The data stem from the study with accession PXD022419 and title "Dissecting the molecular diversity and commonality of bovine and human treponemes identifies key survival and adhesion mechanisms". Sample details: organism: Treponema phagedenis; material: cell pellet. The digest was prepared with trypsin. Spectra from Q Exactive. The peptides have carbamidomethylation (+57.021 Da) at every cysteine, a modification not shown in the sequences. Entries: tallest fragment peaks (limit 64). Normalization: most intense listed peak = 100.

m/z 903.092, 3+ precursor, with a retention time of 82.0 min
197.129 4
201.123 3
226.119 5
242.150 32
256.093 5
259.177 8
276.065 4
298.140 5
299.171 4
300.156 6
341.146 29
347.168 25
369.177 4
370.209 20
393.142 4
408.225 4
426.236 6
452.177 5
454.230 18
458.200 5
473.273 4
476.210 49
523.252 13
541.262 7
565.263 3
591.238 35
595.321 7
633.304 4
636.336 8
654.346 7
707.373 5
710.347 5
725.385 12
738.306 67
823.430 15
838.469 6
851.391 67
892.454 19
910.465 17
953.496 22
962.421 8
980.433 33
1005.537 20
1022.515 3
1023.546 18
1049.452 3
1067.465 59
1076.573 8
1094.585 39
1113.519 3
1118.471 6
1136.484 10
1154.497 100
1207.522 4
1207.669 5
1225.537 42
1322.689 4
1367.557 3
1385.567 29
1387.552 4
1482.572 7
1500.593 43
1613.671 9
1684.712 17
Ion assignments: 347.17 is y3; 476.21 is y4; 591.24 is y5; 738.31 is y6; 851.39 is y7; 980.43 is y8; 1067.47 is y9; 1154.50 is y10; 1225.54 is y11; 1385.57 is y12; 1500.59 is y13; 1613.67 is y14; 1684.71 is y15; 242.15 is b3; 370.21 is b4; 595.32 is b7; 710.35 is b8; 823.43 is b9; 910.47 is b10; 1023.55 is b11; 1094.59 is b12; 1207.67 is b13; 1322.69 is b14; 458.20 is y4-H2O; 962.42 is y8-H2O; 1049.45 is y9-H2O; 1136.48 is y10-H2O; 1207.52 is y11-H2O; 1367.56 is y12-H2O; 1482.57 is y13-H2O; 892.45 is b10-H2O; 1005.54 is b11-H2O; 1076.57 is b12-H2O; 201.12 is IS internal; 226.12 is QP internal; 276.07 is DC internal; 299.17 is GLQ internal; 300.16 is ADI internal; 341.15 is PGAD internal; 454.23 is PGADI internal; 541.26 is PGADIS internal
Peptide call: AGLQPGADISIALDCASSELFDEGDR, confident
Theoretical neutral mass: 2706.2443 Da; Matched intensity: 86%; Bond coverage: 19 of 25; Observed mass: 2706.254 Da; Stretches of unproven order: A1-L3, P5-A7, G24-R26